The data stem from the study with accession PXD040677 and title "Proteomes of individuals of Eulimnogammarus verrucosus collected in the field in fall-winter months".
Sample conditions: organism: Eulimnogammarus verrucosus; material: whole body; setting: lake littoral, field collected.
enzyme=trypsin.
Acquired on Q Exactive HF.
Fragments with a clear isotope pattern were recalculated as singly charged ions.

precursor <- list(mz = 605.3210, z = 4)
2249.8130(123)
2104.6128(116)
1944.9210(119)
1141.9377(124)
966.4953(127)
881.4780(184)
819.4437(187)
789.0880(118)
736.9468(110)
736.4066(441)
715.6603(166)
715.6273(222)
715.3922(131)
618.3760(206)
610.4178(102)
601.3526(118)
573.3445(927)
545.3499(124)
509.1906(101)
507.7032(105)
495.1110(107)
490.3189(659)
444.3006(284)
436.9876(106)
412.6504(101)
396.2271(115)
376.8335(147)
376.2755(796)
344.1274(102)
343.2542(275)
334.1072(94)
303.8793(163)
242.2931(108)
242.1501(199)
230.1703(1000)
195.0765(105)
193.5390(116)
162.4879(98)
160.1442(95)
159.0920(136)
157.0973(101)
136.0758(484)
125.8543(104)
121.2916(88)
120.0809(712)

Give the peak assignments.
y1 376.2755
y2 490.3189
y3 618.3760
b1 343.2542
b2 444.3006
b3 573.3445
b4 736.4066
b6 966.4953
y3-17 601.3526
y4-18 715.3922
b5-18 819.4437
a3 545.3499
LQ internal 242.1501
F immonium 120.0809
Y immonium 136.0758
whole tag 230.1703

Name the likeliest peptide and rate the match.
(tmt)-LTEYTETMLQVFDQNK(tmt)
Chance of being right: 99%

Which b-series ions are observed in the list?
b1, b2, b3, b4 and b6.

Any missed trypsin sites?
There are none.

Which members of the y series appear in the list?
y1, y2 and y3.

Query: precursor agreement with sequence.
Compared with the calculated m/z (605.3211), the error amounts to -0.2 ppm.